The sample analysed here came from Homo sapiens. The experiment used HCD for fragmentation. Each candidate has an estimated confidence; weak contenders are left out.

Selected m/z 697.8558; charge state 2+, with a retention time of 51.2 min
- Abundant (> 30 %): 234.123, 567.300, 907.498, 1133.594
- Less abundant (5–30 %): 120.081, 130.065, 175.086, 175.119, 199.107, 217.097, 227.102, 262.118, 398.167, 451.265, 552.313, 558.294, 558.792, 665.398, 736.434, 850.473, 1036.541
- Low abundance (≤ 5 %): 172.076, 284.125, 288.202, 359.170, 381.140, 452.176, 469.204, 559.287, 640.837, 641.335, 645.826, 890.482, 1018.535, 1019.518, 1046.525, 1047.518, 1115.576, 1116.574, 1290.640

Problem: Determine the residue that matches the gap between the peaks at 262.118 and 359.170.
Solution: The difference is 97.052, which corresponds to proline (P), residue mass 97.053.

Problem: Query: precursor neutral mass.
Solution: Subtract 1.00728 from the m/z and multiply the result by 2: 1393.697 Da.

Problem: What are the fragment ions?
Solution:
* 175.119 = y1 +R
* 288.202 = y2 +I
* 451.265 = y3 +Y
* 552.313 = y4 +T
* 665.398 = y5 +L
* 736.434 = y6 +A
* 850.473 = y7 +N
* 907.498 = y8 +G
* 1036.541 = y9 +E
* 1133.594 = y10 +P
* 567.300 = y10++
* 640.837 = y11++ +F
* 262.118 = b2 +NF
* 359.170 = b3 +P
* 1018.535 = y9-H2O
* 1019.518 = y9-NH3
* 1115.576 = y10-H2O
* 1116.574 = y10-NH3
* 558.294 = y10-H2O++
* 558.792 = y10-NH3++
* 234.123 = a2
* 199.107 = PE-CO internal
* 227.102 = PE internal
* 284.125 = PEG internal
* 398.167 = PEGN internal
* 469.204 = PEGNA internal
* 120.081 = imm(F)
* 641.335 = y11++ 13C

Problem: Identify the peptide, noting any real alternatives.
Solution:
* NFPEGNALTYIR (almost certain)

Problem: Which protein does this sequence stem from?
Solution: Polypeptide N-acetylgalactosaminyltransferase 16 (GALNT16, Q8N428), residues 354 to 365.